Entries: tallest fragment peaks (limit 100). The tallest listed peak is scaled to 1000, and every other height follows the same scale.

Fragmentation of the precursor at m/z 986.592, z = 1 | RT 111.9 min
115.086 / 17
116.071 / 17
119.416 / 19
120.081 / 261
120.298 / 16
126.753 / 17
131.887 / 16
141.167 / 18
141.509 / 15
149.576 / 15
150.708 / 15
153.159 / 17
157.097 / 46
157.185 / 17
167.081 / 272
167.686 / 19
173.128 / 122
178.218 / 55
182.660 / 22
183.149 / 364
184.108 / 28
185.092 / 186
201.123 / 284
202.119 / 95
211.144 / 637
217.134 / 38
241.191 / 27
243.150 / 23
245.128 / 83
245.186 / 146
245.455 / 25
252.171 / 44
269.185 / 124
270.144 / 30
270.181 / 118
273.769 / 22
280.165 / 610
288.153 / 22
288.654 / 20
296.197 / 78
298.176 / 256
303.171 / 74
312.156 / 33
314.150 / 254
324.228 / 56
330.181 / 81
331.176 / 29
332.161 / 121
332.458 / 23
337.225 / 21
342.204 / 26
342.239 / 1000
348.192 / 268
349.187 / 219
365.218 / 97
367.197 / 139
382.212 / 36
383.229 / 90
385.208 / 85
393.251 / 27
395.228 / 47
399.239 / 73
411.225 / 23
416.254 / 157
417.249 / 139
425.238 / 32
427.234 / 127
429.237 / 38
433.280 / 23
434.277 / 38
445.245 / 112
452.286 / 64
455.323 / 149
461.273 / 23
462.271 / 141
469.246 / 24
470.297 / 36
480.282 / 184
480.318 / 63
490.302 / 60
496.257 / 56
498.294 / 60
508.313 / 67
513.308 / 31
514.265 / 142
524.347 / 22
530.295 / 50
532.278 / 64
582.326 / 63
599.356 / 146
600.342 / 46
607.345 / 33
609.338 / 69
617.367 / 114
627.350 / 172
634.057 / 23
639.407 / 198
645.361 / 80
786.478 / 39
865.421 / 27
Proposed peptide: SLFPSLPLL
Estimated probability: 0.99
PTMs: none
Backbone bonds with an ion: 6 of 8
Species: Homo sapiens
Neutral mass: 985.585 Da
What each peak is: 245.186 is y2 | 342.239 is y3 | 455.323 is y4 | 639.407 is y6 | 786.478 is y7 | 201.123 is b2 | 348.192 is b3 | 445.245 is b4 | 532.278 is b5 | 645.361 is b6 | 324.228 is y3-H2O | 524.347 is y5-H2O | 427.234 is b4-H2O | 514.265 is b5-H2O | 627.350 is b6-H2O | 173.128 is a2 | 417.249 is a4 | 617.367 is a6 | 280.165 is internal PSL-H2O | 298.176 is internal PSL | 314.150 is internal FPS-H2O | 332.161 is internal FPS | 395.228 is internal PSLP | 508.313 is internal PSLPL | 120.081 is F immonium

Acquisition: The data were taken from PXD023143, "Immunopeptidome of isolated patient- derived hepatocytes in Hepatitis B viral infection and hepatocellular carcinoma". Sample origin: Homo sapiens. Sample details: extract: HLA-I bound peptides (immunoprecipitation). There was no protease digestion in this experiment. Acquisition: HCD on Orbitrap Fusion Lumos.